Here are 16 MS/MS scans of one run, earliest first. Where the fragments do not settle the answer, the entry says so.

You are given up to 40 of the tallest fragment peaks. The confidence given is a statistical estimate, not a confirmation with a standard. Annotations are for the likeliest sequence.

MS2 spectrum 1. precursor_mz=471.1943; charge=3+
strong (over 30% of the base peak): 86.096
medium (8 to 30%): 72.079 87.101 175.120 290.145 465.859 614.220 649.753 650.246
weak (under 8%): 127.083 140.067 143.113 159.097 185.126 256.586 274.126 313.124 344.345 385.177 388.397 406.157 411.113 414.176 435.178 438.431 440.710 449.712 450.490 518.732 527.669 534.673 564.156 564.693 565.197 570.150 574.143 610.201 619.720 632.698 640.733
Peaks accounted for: no assignments
Peptide call: none found

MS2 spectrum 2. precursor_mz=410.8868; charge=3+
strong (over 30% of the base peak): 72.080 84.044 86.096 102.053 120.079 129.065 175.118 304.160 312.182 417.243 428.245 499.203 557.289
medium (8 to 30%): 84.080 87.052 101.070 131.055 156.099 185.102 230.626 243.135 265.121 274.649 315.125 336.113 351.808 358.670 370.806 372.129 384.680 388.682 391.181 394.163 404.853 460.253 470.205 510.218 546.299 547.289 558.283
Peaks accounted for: [(84.044, "E-H2O immonium"), (304.160, "y2"), (86.096, "L/I immonium"), (175.118, "y1"), (428.245, "b4"), (102.053, "E immonium"), (417.243, "y3"), (557.289, "b5"), (84.080, "K-NH3 immonium"), (101.070, "Q immonium")]
Peptide call: KADIEQQIER selected as M+1 (leaning) / KADIEQQ[Deamidated]IER (doubtful) / KADIEQ[Deamidated]QIER (doubtful)

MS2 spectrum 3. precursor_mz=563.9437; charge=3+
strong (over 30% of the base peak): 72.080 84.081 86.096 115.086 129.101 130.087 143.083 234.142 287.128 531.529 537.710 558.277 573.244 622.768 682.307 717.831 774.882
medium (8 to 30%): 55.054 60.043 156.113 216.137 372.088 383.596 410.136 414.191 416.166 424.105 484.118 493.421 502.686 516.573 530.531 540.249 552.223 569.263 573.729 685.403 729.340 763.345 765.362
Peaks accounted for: no assignments
Peptide call: no confident match

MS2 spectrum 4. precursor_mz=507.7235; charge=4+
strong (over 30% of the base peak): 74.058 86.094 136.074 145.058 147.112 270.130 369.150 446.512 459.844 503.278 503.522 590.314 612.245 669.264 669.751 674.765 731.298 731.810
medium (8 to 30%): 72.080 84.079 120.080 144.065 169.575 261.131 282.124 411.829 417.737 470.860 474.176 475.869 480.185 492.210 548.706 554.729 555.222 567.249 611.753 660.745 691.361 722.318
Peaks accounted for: [(590.314, "y6"), (147.112, "y1"), (674.765, "y12(2+)"), (86.094, "L/I immonium"), (503.278, "y5"), (369.150, "b4"), (669.264, "b12(2+)"), (731.298, "y13(2+)"), (120.080, "F immonium"), (554.729, "b10(2+)"), (691.361, "y7"), (72.080, "V immonium"), (611.753, "b11(2+)"), (660.745, "b12-NH3(2+)"), (567.249, "b6"), (722.318, "y13-H2O(2+)"), (282.124, "b3")]
Peptide call: GSHSPTLDFQNDTSGEVAK, carrying a calcium ion in place of two protons (+37.947 Da) at an undetermined site (fairly confident)

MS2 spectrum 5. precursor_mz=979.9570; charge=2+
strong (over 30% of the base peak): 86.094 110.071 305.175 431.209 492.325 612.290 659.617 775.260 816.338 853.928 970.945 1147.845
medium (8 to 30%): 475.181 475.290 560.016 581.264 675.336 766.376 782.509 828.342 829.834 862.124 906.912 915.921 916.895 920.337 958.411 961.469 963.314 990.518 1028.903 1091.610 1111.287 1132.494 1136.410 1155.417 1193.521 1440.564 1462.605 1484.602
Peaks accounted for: [(110.071, "H immonium"), (970.945, "prec-H2O(2+)"), (305.175, "y3"), (86.094, "L/I immonium"), (612.290, "y6"), (816.338, "y15(2+)"), (766.376, "b7"), (1193.521, "y11"), (475.290, "y5"), (906.912, "b17(2+)"), (1484.602, "b13")]
Peptide call: TLIHGEDDEHSLDGITGK and a sodium ion in place of a proton (+21.982 Da), position not fixed by the fragments (tentative)

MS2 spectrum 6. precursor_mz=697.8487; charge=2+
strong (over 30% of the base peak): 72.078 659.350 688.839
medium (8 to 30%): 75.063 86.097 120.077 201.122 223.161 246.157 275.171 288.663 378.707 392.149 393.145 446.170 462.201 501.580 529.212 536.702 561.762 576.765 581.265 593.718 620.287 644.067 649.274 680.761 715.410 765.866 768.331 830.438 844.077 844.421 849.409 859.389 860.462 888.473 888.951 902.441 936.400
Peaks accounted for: [(688.839, "prec-H2O(2+)"), (715.410, "y6"), (201.122, "b2"), (86.097, "L/I immonium"), (830.438, "y7")]
Peptide call: LSNLDDANEIIR with a sodium ion in place of a proton (+21.982 Da) (unlocalised) (tentative)

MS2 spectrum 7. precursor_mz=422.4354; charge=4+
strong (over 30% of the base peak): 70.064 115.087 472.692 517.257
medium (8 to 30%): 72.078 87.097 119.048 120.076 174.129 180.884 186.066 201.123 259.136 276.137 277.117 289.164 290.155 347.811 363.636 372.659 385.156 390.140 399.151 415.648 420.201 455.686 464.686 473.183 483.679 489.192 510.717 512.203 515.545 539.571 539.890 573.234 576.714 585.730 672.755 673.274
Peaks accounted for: [(70.064, "P immonium"), (115.087, "a2"), (517.257, "y4"), (289.164, "y2"), (259.136, "y4(2+)"), (420.201, "y3"), (72.078, "V immonium"), (672.755, "y11(2+)")]
Peptide call: AATVAETDFPEPMNR, carrying a calcium ion in place of two protons (+37.947 Da) at an undetermined site (doubtful)

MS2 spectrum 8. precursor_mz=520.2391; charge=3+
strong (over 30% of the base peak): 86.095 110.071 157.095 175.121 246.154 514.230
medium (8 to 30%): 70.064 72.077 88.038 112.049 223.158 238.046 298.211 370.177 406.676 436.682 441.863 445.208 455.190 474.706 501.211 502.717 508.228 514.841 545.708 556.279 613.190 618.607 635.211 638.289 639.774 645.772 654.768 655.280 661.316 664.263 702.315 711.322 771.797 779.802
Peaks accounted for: no assignments
Peptide call: no peptide assigned

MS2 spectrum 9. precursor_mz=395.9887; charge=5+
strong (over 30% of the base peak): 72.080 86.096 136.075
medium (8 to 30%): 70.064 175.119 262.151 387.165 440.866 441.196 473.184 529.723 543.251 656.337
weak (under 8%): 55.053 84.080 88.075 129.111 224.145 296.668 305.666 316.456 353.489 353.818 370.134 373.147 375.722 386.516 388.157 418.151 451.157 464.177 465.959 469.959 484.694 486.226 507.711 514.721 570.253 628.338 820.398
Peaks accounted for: [(72.080, "V immonium"), (86.096, "L/I immonium"), (136.075, "Y immonium"), (529.723, "y9(2+)"), (656.337, "b6"), (262.151, "y2"), (175.119, "y1"), (473.184, "y8(2+)"), (543.251, "b5"), (486.226, "b4"), (464.177, "y8-H2O(2+)"), (628.338, "a6"), (570.253, "y10-H2O(2+)")]
Peptide call: VRDDGLYVLDVSQTDSR with a potassium ion in place of a proton (+37.956 Da) (unlocalised) (tentative)

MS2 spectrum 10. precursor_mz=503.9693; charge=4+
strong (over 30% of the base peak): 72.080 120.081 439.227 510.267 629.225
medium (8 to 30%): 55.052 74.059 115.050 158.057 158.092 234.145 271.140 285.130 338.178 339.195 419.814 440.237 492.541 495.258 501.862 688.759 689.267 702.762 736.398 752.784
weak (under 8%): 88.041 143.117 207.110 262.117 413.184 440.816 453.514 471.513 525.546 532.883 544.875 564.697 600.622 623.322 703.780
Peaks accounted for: [(72.080, "V immonium"), (510.267, "y4"), (120.081, "F immonium"), (629.225, "b11(2+)"), (439.227, "y3"), (702.762, "b12(2+)"), (158.092, "y1-NH3"), (285.130, "b2"), (74.059, "T immonium"), (338.178, "y2")]
Peptide call: FHNGEEFTAADFVATYR, carrying a calcium ion in place of two protons (+37.947 Da) at an undetermined site (tentative)

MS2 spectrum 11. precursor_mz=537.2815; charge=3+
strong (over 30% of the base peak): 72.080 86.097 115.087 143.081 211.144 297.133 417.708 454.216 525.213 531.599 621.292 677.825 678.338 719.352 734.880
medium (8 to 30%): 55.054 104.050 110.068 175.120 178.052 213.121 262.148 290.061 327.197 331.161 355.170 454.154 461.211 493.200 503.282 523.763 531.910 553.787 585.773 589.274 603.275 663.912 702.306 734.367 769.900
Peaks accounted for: [(86.097, "L/I immonium"), (143.081, "b2"), (677.825, "y13(2+)"), (72.080, "V immonium"), (621.292, "y12(2+)"), (531.599, "prec-NH3(3+)"), (115.087, "a2"), (734.367, "y14(2+)"), (769.900, "y15(2+)"), (175.120, "y1"), (585.773, "y11(2+)"), (262.148, "y2")]
Peptide call: AALIADVAASSVLQSR + a calcium ion in place of two protons (+37.947 Da) (site open) (doubtful)

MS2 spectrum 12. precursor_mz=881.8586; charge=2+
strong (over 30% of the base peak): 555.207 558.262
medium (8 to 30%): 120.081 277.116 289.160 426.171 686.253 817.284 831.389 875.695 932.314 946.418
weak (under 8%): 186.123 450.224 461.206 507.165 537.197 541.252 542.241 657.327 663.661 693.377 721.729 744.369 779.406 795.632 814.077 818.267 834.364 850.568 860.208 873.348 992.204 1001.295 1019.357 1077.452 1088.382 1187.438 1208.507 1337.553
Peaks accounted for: [(558.262, "y5"), (555.207, "b4"), (120.081, "F immonium"), (686.253, "b5"), (817.284, "b6"), (426.171, "b3"), (289.160, "y2"), (946.418, "y9"), (277.116, "int. FE"), (932.314, "b7"), (831.389, "y8"), (657.327, "y6"), (1077.452, "y10"), (1208.507, "y11"), (744.369, "y7"), (1019.357, "b8"), (1187.438, "b10-H2O"), (461.206, "y4"), (537.197, "b4-H2O"), (1088.382, "b9-H2O"), (873.348, "prec-NH3(2+)"), (1337.553, "y12")]
Peptide call: [Formyl]-SYFEMMDSSVPGDNR (fairly confident)
Theoretical neutral mass: 1761.6974 Da

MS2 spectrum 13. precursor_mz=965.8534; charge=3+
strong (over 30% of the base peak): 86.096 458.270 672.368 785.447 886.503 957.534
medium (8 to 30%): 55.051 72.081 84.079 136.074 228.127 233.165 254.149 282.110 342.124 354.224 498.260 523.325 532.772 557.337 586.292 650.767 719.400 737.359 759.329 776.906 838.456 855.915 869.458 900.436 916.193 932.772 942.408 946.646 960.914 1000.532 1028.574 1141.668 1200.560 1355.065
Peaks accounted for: [(458.270, "y4"), (672.368, "y6"), (785.447, "y7"), (86.096, "L/I immonium"), (886.503, "y8"), (957.534, "y9"), (557.337, "y5"), (1028.574, "y10"), (838.456, "b9-H2O"), (72.081, "V immonium"), (1000.532, "b11"), (254.149, "b3-H2O"), (523.325, "b6-H2O"), (776.906, "y15-NH3(2+)"), (869.458, "y8-NH3"), (1141.668, "y11")]
Peptide call: LASVGITS[Formyl]VSGLAAADPSEIAATIDVPVSR (doubtful) / LASVGITSVS[Formyl]GLAAADPSEIAATIDVPVSR (doubtful) / LASVGIT[Formyl]SVSGLAAADPSEIAATIDVPVSR (doubtful)
The fragments leave the site open.

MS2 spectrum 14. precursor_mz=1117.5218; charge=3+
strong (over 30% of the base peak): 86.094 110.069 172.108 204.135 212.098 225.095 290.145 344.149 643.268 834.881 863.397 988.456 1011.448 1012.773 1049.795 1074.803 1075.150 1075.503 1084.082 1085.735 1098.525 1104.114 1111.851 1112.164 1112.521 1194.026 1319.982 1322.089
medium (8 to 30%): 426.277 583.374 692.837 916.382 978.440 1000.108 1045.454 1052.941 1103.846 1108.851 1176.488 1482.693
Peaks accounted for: no assignments
Peptide call: unassigned

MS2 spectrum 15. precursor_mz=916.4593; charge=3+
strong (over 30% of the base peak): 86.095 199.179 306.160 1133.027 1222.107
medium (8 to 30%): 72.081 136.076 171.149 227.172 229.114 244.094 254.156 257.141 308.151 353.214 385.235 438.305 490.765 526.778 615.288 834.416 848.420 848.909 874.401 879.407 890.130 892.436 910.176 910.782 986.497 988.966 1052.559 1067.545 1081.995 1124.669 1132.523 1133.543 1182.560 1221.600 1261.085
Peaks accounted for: [(306.160, "y2"), (199.179, "a2"), (86.095, "L/I immonium"), (1133.027, "y20(2+) iso1"), (615.288, "y5"), (848.909, "y15-H2O(2+)"), (910.782, "prec-NH3(3+)"), (1261.085, "y23(2+)"), (526.778, "y9(2+)"), (1132.523, "y20(2+)"), (1081.995, "y19(2+)"), (385.235, "b4"), (1052.559, "y9"), (227.172, "b2"), (308.151, "y5(2+)"), (988.966, "y17(2+)"), (72.081, "V immonium"), (136.076, "Y immonium")]
Peptide call: LIGTVTGEVYPIEDGIPNLLPPDMR + a calcium ion in place of two protons (+37.947 Da) (site open) (tentative)

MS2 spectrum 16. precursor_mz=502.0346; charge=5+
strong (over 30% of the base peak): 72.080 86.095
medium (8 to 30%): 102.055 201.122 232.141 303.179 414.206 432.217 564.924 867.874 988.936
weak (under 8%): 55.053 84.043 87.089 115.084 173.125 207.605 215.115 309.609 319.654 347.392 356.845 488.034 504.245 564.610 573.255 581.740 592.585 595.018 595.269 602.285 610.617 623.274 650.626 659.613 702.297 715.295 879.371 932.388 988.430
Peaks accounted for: [(86.095, "L/I immonium"), (72.080, "V immonium"), (102.055, "E immonium"), (432.217, "y4"), (201.122, "b2"), (232.141, "y2"), (303.179, "y3"), (414.206, "y4-H2O"), (988.936, "b17(2+) iso1"), (84.043, "E-H2O immonium"), (207.605, "y4-H2O(2+)"), (173.125, "a2"), (215.115, "y2-NH3"), (702.297, "b6"), (602.285, "y16(3+)"), (988.430, "b17(2+)")]
Peptide call: ISWDEALTEIAEHVVDEVEAGR with a calcium ion in place of two protons (+37.947 Da); the site is not settled (tentative)

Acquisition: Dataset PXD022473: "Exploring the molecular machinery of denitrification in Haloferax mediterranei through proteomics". The sample is from Haloferax mediterranei ATCC 33500. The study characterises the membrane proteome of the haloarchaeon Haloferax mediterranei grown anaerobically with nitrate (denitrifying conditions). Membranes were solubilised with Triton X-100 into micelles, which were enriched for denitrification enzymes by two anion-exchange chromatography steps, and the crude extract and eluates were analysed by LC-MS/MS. Sample conditions: strain: R-4 (ATCC 33500); material: membrane fraction (detergent micelles); genotype: wild type; treatment: anaerobic with 50 mM nitrate (denitrifying); time: 6 days anaerobic incubation; medium: 20% salt water with 0.5% yeast extract; extract: Triton X-100 solubilised membrane proteins; method: reversed-phase peptide LC, positive ESI QTOF, Auto MS/MS. The digesting enzyme was trypsin. Fragmentation technique: CID.